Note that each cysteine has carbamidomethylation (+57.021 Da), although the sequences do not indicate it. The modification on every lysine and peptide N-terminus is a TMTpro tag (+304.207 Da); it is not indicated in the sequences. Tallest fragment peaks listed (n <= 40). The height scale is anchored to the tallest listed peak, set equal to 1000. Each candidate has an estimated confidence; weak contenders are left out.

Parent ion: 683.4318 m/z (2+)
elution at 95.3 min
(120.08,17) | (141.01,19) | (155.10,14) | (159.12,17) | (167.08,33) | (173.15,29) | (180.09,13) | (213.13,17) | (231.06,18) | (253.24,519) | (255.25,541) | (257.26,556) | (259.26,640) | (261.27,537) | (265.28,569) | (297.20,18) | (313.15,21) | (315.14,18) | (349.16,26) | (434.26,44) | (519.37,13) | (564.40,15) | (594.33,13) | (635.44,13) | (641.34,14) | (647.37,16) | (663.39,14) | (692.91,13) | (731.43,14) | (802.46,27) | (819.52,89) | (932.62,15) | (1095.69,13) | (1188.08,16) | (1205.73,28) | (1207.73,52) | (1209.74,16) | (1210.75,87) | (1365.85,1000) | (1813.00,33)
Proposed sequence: ELPSALK
Confidence: 0.90
Chemical formula: C50[13C]14H110N10[15N]4O17; Neutral mass: 1364.849 Da; Order not shown by the fragments: P3-S4, L6-K7
Fragment matches:
m/z 1365.85: prec
m/z 819.52: y(5)
m/z 434.26: b(1)
m/z 802.46: b(5)
m/z 932.62: y(6)
m/z 564.40: y(2)
m/z 731.43: b(4)
m/z 635.44: y(3)

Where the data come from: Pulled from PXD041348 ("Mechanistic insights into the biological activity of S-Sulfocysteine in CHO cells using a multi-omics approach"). The analysed material came from Cricetulus griseus. Sample conditions: run type: fraction series; strain: CHO-K1 GS; material: cells; extract: tryptic peptides, high pH reversed-phase fraction; fraction: fraction 3. The peptides come from proteins digested with trypsin. The experiment used timsTOF Pro as its mass spectrometer.